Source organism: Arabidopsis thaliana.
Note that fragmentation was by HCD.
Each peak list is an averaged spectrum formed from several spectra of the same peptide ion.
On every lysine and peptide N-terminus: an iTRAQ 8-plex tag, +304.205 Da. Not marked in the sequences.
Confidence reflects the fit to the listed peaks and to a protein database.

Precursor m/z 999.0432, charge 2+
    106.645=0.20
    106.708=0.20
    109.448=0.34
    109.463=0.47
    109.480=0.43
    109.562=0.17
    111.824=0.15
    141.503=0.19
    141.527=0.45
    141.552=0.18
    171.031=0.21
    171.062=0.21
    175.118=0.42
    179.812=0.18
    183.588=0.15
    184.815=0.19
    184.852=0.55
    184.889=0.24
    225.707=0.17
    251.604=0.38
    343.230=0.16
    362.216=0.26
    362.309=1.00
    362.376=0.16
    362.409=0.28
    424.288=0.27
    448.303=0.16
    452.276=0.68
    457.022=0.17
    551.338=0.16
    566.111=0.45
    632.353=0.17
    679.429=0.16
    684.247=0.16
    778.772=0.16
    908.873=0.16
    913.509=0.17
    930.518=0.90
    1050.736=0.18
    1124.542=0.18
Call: FVQSVSDQAVGMGVIR, 0.90
Mods: only the fixed ones
Formula: C80[13C]7H145N24[15N]O26S
Share of listed intensity explained: 24%
Bond coverage: 5 of 15
Source protein: Signal recognition particle subunit SRP54, chloroplastic (FFC, P37107)
Protein positions: 127-142
Protein's organism: Arabidopsis thaliana
Order taken from the database: Q3-D7, Q8-V10, G11-I15
Assigned peaks:
| m/z | ion |
|---|---|
| 930.518 | y9+ |
| 452.276 | b1+ |
| 175.118 | y1+ |
| 424.288 | a1+ |
| 632.353 | y6+ |
| 913.509 | y9-NH3+ |
| 551.338 | b2+ |